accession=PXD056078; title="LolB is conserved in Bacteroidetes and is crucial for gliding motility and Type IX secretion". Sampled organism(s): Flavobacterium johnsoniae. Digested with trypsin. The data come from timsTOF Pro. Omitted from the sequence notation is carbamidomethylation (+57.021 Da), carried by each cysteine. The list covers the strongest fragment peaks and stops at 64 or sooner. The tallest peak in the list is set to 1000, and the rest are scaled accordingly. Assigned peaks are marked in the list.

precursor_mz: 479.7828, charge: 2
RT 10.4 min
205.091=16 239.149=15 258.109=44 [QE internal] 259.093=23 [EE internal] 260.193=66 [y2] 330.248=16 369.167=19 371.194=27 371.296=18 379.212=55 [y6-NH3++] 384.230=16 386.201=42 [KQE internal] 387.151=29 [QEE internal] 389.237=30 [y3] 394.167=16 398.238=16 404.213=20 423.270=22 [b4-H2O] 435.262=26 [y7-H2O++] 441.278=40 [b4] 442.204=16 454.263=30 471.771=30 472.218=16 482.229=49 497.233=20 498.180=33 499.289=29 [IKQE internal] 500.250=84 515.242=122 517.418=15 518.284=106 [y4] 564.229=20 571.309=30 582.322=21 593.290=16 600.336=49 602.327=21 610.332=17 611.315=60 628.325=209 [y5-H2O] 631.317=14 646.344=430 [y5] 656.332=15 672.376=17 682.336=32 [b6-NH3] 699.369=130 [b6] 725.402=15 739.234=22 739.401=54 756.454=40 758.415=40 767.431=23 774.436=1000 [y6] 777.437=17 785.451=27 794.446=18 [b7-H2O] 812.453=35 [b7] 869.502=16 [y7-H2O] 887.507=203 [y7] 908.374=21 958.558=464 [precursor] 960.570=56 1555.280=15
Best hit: AIKQEEIK
Confidence: near certain, 99%
Mods: none | Theoretical neutral mass: 957.5495 Da | Mass error: +1.6 ppm | Intensity explained: 72% | Cleavages seen: 7 of 7 | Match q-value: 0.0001 | Species: Flavobacterium johnsoniae